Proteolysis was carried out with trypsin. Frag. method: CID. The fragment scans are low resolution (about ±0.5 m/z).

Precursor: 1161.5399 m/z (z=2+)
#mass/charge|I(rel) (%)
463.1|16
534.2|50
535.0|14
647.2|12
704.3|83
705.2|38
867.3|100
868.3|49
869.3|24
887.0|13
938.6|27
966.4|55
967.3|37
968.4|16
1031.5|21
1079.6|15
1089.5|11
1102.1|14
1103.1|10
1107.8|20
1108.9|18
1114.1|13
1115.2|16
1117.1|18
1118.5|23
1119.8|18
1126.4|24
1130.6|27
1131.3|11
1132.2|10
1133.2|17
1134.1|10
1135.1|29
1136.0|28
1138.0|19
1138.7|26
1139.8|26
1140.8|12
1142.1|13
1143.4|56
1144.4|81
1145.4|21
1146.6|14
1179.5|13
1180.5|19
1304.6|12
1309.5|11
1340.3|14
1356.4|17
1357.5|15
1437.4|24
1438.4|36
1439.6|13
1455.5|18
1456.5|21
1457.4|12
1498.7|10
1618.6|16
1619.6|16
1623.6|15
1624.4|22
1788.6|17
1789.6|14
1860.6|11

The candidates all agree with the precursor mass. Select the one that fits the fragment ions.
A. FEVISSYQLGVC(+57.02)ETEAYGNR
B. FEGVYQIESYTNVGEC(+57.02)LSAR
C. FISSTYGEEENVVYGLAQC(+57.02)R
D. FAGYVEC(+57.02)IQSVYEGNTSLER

FISSTYGEEENVVYGLAQC(+57.02)R, option C. The b and y ions that match come to 0 for A, 2 for B, 15 for C and 0 for D.

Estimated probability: 0.99
Identified fragments:
y3	463.1
y4	534.2
y5	647.2
y6	704.3
y7	867.3
y8	966.4
y10	1179.5
y14	1623.6
y18^2	1031.5
b10	1143.4
b12	1356.4
b13	1455.5
b14	1618.6
b16	1788.6
y4 isotope	535.0
y6 isotope	705.2
y7 isotope	868.3
y8 isotope	967.3
b12 isotope	1357.5
b14 isotope	1619.6
b16 isotope	1789.6